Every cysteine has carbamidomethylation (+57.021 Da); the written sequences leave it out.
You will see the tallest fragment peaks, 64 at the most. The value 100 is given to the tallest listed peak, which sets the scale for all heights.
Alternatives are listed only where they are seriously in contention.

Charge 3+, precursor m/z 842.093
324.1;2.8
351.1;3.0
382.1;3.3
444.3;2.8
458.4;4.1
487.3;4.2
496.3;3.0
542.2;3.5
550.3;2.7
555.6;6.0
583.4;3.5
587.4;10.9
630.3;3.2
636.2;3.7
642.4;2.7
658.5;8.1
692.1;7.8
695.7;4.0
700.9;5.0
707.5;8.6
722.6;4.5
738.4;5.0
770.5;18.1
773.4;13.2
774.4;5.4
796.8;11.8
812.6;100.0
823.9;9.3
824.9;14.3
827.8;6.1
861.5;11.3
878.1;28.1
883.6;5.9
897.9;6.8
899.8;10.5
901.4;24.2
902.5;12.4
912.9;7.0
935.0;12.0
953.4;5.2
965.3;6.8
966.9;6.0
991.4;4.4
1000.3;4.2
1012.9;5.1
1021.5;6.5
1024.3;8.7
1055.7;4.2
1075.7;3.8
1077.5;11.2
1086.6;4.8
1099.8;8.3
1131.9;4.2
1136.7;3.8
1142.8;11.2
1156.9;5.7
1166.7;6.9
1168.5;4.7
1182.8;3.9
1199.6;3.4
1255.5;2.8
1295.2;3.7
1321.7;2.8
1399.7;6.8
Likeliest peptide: IDSVEILMPALQQAELWEESGR[Label:13C(6)15N(4)] (probable)
PTMs: a heavy SILAC label on R22; Calculated monoisotopic mass: 2523.2555 Da; Share of listed intensity explained: 45%; Cleavages seen: 9 of 21; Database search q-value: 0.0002; Source protein: Proline--tRNA ligase (proS, A6QGG3); Location: 64-85; Taxon: Staphylococcus aureus; Precursor neutral mass: 2523.257 Da
Identified fragments: 458.4 [y4] | 587.4 [y5] | 770.5 [b7] | 773.4 [y6] | 774.4 [y6+i] | 812.6 [y14²⁺] | 878.1 [y15²⁺] | 883.6 [b8-H2O] | 901.4 [b8] | 902.5 [b8+i] | 991.4 [y17²⁺] | 1055.7 [y18²⁺] | 1086.6 [y9] | 1182.8 [b11]

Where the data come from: The sample derives from Staphylococcus aureus subsp. aureus str. Newman. The sample: strain: Newman; material: cells; medium: chemically defined medium without methionine; treatment: methionine addition after methionine deprivation; dose: 10 mM methionine. Digestion was done with trypsin. Expect fragment mass errors of up to 0.5 m/z.